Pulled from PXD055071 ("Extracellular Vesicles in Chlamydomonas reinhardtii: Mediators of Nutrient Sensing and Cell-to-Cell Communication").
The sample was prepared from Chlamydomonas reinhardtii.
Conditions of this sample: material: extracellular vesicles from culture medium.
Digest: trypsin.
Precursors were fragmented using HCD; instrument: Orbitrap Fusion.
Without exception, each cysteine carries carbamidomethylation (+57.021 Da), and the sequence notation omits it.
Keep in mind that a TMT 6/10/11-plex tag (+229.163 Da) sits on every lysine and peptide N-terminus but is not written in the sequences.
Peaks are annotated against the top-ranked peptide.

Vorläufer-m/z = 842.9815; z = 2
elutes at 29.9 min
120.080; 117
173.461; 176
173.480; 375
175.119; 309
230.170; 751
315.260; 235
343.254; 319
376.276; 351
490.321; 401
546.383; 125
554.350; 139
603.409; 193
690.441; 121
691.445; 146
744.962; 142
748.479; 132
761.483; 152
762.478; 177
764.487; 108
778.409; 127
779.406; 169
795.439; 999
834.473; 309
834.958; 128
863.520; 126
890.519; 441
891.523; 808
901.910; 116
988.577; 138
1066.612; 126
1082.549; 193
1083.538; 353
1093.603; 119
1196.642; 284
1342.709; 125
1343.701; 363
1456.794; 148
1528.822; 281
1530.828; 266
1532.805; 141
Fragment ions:
120.080  F immonium
175.119  y(1)
230.170  cleaved tag
315.260  a(1)
343.254  b(1)
490.321  b(2)
603.409  b(3)
690.441  b(4)
761.483  b(5)
778.409  y(7)-17
795.439  y(7)
834.473  precursor-17(2+)
890.519  b(6)
1066.612  b(8)-18
1082.549  y(10)
1342.709  y(12)
Sequence: LFLSAEPPPSLER (0.99)
Mods: only the fixed ones | Elemental formula: C75[13C]4H126N17[15N]O22 | Monoisotopic mass: 1683.9399 Da | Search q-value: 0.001